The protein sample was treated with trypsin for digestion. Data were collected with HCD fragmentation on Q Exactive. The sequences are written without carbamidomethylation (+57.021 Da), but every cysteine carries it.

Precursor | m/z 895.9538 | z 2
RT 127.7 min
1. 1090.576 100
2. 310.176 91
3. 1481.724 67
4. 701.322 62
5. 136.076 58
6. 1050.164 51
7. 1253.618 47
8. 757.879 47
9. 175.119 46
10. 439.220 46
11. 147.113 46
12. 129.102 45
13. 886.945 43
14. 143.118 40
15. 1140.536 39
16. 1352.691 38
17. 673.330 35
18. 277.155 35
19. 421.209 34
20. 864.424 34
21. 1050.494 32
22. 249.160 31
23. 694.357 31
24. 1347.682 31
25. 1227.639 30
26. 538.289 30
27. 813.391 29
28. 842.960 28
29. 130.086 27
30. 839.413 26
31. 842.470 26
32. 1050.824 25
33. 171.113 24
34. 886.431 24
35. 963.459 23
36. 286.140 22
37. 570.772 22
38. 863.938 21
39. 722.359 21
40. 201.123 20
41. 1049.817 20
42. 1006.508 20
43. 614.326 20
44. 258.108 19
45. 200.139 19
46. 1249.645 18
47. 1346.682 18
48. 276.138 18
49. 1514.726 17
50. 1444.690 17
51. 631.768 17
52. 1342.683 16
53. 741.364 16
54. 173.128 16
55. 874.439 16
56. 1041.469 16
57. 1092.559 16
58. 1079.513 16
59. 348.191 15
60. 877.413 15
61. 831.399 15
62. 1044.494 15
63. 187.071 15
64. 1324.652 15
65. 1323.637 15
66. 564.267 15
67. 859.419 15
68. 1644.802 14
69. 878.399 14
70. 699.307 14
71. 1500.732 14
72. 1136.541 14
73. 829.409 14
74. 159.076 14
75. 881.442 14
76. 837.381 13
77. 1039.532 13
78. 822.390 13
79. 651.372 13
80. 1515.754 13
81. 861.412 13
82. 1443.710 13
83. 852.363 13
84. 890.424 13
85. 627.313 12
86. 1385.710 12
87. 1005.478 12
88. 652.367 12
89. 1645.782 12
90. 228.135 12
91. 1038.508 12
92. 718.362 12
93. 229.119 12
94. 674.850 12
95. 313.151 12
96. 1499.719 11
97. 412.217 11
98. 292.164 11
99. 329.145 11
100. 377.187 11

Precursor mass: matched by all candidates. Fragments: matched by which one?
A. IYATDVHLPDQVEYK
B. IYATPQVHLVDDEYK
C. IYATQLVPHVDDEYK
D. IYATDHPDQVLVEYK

D - IYATDHPDQVLVEYK. Matches (b and y ions) = 21 for A, 16 for B, 15 for C and 26 for D.

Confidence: very strong, 99%
Matched peaks:
y9: 1090.576
y2: 310.176
b13: 1481.724
b6: 701.322
immonium Y: 136.076
b11: 1253.618
y13++: 757.879
y3: 439.220
y1: 147.113
y1-H2O: 129.102
p-H2O++: 886.945
b10: 1140.536
b12: 1352.691
a6: 673.330
b2: 277.155
y3-H2O: 421.209
a2: 249.160
y10: 1227.639
y4: 538.289
y1-NH3: 130.086
y14++: 839.413
b10++: 570.772
y12++: 722.359
VE-CO internal: 201.123
y10++: 614.326
QV-CO internal: 200.139
y11: 1342.683
b13++: 741.364
b9: 1041.469
b3: 348.191
y11-H2O: 1324.652
b5: 564.267
b14: 1644.802
y5: 651.372
y12: 1443.710
b11++: 627.313
PDQVLV internal: 652.367
QV internal: 228.135
VE internal: 229.119
y2-H2O: 292.164